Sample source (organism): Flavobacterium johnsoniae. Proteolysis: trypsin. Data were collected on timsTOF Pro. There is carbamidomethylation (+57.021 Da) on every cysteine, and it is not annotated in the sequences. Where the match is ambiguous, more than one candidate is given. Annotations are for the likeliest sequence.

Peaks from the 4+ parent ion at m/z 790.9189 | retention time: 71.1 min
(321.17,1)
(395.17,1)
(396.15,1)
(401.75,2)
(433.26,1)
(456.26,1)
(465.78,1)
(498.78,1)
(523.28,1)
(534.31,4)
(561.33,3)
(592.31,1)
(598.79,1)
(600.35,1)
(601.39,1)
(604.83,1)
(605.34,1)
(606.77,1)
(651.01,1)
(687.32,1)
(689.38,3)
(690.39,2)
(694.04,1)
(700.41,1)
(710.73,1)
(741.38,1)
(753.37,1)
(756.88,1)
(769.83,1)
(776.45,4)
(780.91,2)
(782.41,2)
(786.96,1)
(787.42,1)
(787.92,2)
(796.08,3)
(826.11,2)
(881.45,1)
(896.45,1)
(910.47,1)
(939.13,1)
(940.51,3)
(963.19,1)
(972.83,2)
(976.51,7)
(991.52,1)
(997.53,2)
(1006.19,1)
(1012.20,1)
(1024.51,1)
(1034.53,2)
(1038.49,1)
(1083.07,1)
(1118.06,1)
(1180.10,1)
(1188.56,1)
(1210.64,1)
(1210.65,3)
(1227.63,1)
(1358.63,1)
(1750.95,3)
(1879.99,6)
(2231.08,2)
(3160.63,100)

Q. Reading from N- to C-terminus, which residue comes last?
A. K, that is, lysine.

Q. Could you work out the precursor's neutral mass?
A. A neutral mass of 3159.646 Da follows from (m/z − 1.00728) × 4.

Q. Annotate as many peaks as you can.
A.
561.33: y_5
689.38: y_6
465.78: y_8^2
604.83: y_10^2
1750.95: y_15
1879.99: y_16
940.51: y_16^2
651.01: y_17^3
1083.07: y_19^2
741.38: y_20^3
433.26: b_3
776.45: b_6
498.78: b_8^2
1210.64: b_10
2231.08: b_19
1180.10: b_20^2
910.47: b_23^3
787.92: y_13-18^2
1024.51: y_18-18^2
1227.63: b_21-18^2
3160.63: prec
605.34: y_10^2 isotope

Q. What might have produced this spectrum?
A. LYRPVFYGVDAETGRLDYDKIQEIATK
How sure: secure

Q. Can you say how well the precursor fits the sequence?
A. The calculated m/z comes out at 790.9133, for an error of +7.1 ppm.

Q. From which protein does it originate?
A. Serine hydroxymethyltransferase (glyA, A5FEF4), residues 131 to 157.